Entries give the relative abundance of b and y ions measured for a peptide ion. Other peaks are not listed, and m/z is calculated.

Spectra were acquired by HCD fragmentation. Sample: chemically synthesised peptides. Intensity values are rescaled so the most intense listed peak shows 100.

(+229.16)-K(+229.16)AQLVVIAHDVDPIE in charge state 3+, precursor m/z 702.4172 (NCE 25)
	148.060:3.5 = y1
	261.145:3.5 = y2
	294.218:1.2 = b1(2+)
	358.197:62.3 = y3
	450.308:2.4 = b4(2+)
	473.224:15.3 = y4
	499.842:5.9 = b5(2+)
	549.376:4.7 = b6(2+)
	605.918:7.1 = b7(2+)
	641.437:11.8 = b8(2+)
	709.966:5.9 = b9(2+)
	767.479:17.6 = b10(2+)
	817.014:23.5 = b11(2+)
	874.527:100.0 = b12(2+)
	923.054:2.4 = b13(2+)
	979.596:3.5 = b14(2+)

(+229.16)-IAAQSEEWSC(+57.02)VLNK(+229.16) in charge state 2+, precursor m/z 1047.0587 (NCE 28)
	343.254:100.0 = b1
	376.276:70.6 = y1
	414.291:70.6 = b2
	485.328:76.5 = b3
	490.319:76.5 = y2
	603.403:70.6 = y3
	613.387:82.4 = b4
	700.419:35.3 = b5
	702.471:29.4 = y4
	829.462:52.9 = b6
	862.502:29.4 = y5
	875.935:5.9 = y13(2+)
	949.534:76.5 = y6
	958.504:82.4 = b7
	1135.613:58.8 = y7
	1144.584:41.2 = b8
	1231.616:17.7 = b9
	1264.656:41.2 = y8
	1391.646:11.8 = b10
	1393.698:29.4 = y9
	1480.730:41.2 = y10
	1490.715:23.5 = b11
	1603.799:17.7 = b12
	1608.789:17.7 = y11
	1679.826:23.5 = y12
	1717.842:11.8 = b13
	1750.863:23.5 = y13

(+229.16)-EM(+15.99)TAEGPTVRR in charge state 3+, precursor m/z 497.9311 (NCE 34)
	175.119:13.0 = y1
	314.698:8.0 = y5(2+)
	331.220:9.0 = y2
	343.209:100.0 = y6(2+)
	359.213:3.0 = b1
	407.730:3.0 = y7(2+)
	430.288:1.0 = y3
	443.249:12.0 = y8(2+)
	493.773:3.0 = y9(2+)
	506.248:3.0 = b2
	531.336:2.0 = y4
	567.290:2.0 = y10(2+)
	607.296:6.0 = b3
	628.389:2.0 = y5
	659.337:5.0 = b10(2+)
	678.333:4.0 = b4
	685.410:3.0 = y6
	807.376:9.0 = b5
	864.397:2.0 = b6

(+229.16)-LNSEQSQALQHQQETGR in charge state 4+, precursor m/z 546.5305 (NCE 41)
	175.119:49.0 = y1
	232.140:24.0 = y2
	333.188:63.0 = y3
	428.207:48.0 = y7(2+)
	462.231:38.0 = y4
	590.289:88.0 = y5
	718.348:100.0 = y6
	855.407:81.0 = y7
	861.442:15.0 = b13(2+)
	983.465:33.0 = y8
	1087.558:12.0 = b8
	1096.549:18.0 = y9

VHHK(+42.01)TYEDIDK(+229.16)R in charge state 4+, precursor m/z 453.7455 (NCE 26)
	175.119:5.0 = y1
	237.135:3.0 = b2
	266.692:100.0 = y2(2+)
	272.653:3.0 = b4(2+)
	323.177:18.0 = b5(2+)
	324.206:5.0 = y3(2+)
	374.194:7.0 = b3
	380.748:27.0 = y4(2+)
	404.709:5.0 = b6(2+)
	438.261:28.0 = y5(2+)
	469.230:5.0 = b7(2+)
	480.263:5.0 = y9(3+)
	502.782:41.0 = y6(2+)
	525.949:16.0 = y10(3+)
	526.743:17.0 = b8(2+)
	544.299:3.0 = b4
	571.635:44.0 = y11(3+)
	583.285:3.0 = b9(2+)
	584.314:43.0 = y7(2+)
	634.838:28.0 = y8(2+)
	640.799:12.0 = b10(2+)
	645.347:6.0 = b5
	719.891:8.0 = y9(2+)

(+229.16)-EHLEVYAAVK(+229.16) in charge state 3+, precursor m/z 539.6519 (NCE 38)
	248.639:11.0 = b2(2+)
	305.182:18.0 = b3(2+)
	359.213:8.0 = b1
	369.703:100.0 = b4(2+)
	376.276:46.0 = y1
	419.237:36.0 = b5(2+)
	475.344:31.0 = y2
	496.272:56.0 = b2
	500.769:4.0 = b6(2+)
	536.287:2.0 = b7(2+)
	546.381:36.0 = y3
	609.356:12.0 = b3
	617.418:27.0 = y4
	738.398:25.0 = b4
	780.482:10.0 = y5
	837.467:8.0 = b5
	879.550:2.0 = y6

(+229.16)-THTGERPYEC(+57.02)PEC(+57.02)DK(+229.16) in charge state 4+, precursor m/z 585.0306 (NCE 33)
	234.642:3.0 = b2(2+)
	285.166:2.0 = b3(2+)
	326.170:9.0 = y3(2+)
	331.218:2.0 = b1
	376.276:31.0 = y1
	391.207:1.0 = b8(3+)
	434.221:6.0 = b9(3+)
	439.218:24.0 = y5(2+)
	456.248:4.0 = b6(2+)
	468.277:4.0 = b2
	487.565:28.0 = b10(3+)
	491.303:43.0 = y2
	519.233:2.0 = y6(2+)
	562.930:4.0 = b12(3+)
	586.307:5.0 = b8(2+)
	650.828:49.0 = b9(2+)
	651.333:100.0 = y3
	730.843:99.0 = b10(2+)
	779.370:2.0 = b11(2+)
	780.376:10.0 = y4
	843.891:24.0 = b12(2+)
	877.429:7.0 = y5
	884.895:1.0 = y12(2+)

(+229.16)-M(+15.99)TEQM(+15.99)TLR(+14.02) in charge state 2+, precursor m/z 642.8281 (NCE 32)
	189.135:100.0 = y1
	302.219:26.0 = y2
	377.206:24.0 = b1
	403.266:8.0 = y3
	478.253:8.0 = b2
	550.302:6.0 = y4
	607.296:27.0 = b3
	678.360:15.0 = y5
	735.354:14.0 = b4
	807.403:51.0 = y6
	908.451:21.0 = y7
	983.438:14.0 = b6
	1096.522:18.0 = b7

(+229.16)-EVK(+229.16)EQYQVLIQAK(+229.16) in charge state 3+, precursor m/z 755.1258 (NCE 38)
	359.213:21.0 = b1
	376.276:47.0 = y1
	408.273:7.0 = b3(2+)
	447.313:52.0 = y2
	458.281:9.0 = b2
	472.794:22.0 = b4(2+)
	536.824:43.0 = b5(2+)
	575.371:45.0 = y3
	596.369:1.0 = y8(2+)
	618.355:33.0 = b6(2+)
	660.398:2.0 = y9(2+)
	682.385:100.0 = b7(2+)
	688.456:29.0 = y4
	731.919:46.0 = b8(2+)
	788.461:23.0 = b9(2+)
	801.540:19.0 = y5
	815.539:2.0 = b3
	845.003:4.0 = b10(2+)
	900.608:7.0 = y6
	903.548:1.0 = y11(2+)
	909.032:2.0 = b11(2+)
	944.582:3.0 = b4
	953.082:1.0 = y12(2+)
	1028.667:3.0 = y7
	1072.640:3.0 = b5
	1191.730:1.0 = y8
	1235.704:2.0 = b6
	1363.762:1.0 = b7

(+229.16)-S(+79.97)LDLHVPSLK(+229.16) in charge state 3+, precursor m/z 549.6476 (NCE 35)
	337.226:27.0 = y4(2+)
	376.276:16.0 = y1
	386.760:2.0 = y5(2+)
	397.169:4.0 = b1
	438.215:78.0 = b5(2+)
	487.749:7.0 = b6(2+)
	489.360:12.0 = y2
	576.392:18.0 = y3
	625.280:14.0 = b3
	673.445:100.0 = y4
	738.364:28.0 = b4
	772.513:4.0 = y5
	875.423:5.0 = b5
	974.491:1.0 = b6

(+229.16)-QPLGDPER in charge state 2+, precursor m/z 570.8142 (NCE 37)
	175.119:24.0 = y1
	287.135:1.0 = y5(2+)
	358.229:42.0 = b1
	401.214:100.0 = y3
	455.282:1.0 = b2
	568.366:3.0 = b3
	573.263:1.0 = y5
	625.387:2.0 = b4
	740.414:59.0 = b5
	783.400:18.0 = y7
	966.509:3.0 = b7

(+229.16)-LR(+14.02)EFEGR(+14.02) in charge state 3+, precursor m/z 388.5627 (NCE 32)
	189.135:28.0 = y1
	246.156:100.0 = y2
	257.189:17.0 = b2(2+)
	261.637:5.0 = y4(2+)
	321.710:20.0 = b3(2+)
	343.254:33.0 = b1
	375.199:65.0 = y3
	395.245:10.0 = b4(2+)
	411.217:13.0 = y6(2+)
	459.766:45.0 = b5(2+)
	488.277:29.0 = b6(2+)
	522.267:58.0 = y4
	651.310:37.0 = y5
	821.426:2.0 = y6